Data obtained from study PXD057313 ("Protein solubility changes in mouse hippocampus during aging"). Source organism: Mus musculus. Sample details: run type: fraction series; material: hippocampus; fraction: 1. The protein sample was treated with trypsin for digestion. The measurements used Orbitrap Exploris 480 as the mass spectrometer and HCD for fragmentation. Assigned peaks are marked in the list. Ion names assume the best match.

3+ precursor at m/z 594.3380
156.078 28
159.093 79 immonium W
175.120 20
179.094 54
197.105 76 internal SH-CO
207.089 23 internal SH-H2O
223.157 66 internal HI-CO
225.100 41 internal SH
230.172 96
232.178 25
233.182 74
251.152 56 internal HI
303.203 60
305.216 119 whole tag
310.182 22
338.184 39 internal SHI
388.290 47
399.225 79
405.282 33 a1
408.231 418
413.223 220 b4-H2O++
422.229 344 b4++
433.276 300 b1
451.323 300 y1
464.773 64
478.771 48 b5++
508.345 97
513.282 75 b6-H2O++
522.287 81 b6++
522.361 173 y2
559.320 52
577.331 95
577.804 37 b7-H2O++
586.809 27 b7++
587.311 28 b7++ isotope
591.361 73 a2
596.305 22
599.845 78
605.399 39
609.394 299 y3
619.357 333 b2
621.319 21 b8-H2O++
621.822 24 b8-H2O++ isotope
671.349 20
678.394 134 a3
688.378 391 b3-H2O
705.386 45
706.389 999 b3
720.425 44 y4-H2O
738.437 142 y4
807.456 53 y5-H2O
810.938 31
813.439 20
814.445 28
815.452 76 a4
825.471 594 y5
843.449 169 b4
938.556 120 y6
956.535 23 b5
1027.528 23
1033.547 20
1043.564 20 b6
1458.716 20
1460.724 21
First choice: [TMTpro]-QWSHISESAK[TMTpro] (99%)
Modifications: a TMTpro tag on the N-terminus and a TMTpro tag on K10
Elemental formula: C67[13C]14H127N17[15N]4O23
Matched intensity: 78%
Bonds covered: 9 of 9
Species: Mus musculus